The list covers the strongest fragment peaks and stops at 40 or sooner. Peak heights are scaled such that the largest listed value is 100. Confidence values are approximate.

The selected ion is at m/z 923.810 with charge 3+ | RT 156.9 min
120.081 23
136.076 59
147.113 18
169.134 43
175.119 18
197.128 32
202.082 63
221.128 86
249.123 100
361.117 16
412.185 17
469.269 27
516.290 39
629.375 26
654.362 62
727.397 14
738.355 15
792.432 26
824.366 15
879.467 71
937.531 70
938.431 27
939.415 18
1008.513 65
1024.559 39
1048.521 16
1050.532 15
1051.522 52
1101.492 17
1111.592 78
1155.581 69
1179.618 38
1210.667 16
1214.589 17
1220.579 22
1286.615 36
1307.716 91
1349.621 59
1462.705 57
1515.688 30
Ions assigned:
147.113 y1
727.397 y6
937.531 y8
469.269 y8 2+
1024.559 y9
1111.592 y10
1210.667 y11
1307.716 y12
654.362 y12 2+
1179.618 y22 2+
249.123 b2
412.185 b3
1220.579 b11
1349.621 b12
1462.705 b13
221.128 a2
169.134 internal-PV-CO
197.128 internal-PV
120.081 imm F
136.076 imm Y
Sequences that fit:
1) TFYPFAGHDLAELPVSSPLC(cam)HAVLK 0.90
Modified residues: carbamidomethylation on C20
Intensity explained: 60%
Backbone bonds with an ion: 11 of 24
From protein: DmX-like protein 1 (DMXL1, Q9Y485)
Residues whose order the peaks leave open: T1-F2, P4-A11, P18-L19, C20-L24

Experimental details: Sample from Homo sapiens. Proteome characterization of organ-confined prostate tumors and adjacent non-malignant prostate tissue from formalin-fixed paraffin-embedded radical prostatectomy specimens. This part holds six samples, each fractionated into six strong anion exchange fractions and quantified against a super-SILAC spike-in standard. The sample: material: prostate tissue, FFPE radical prostatectomy; extract: whole cell protein extract, FASP digest; method: super-SILAC spike-in, SAX fractionation, Q Exactive. The enzyme used for digestion was trypsin. Fragmentation mode: HCD.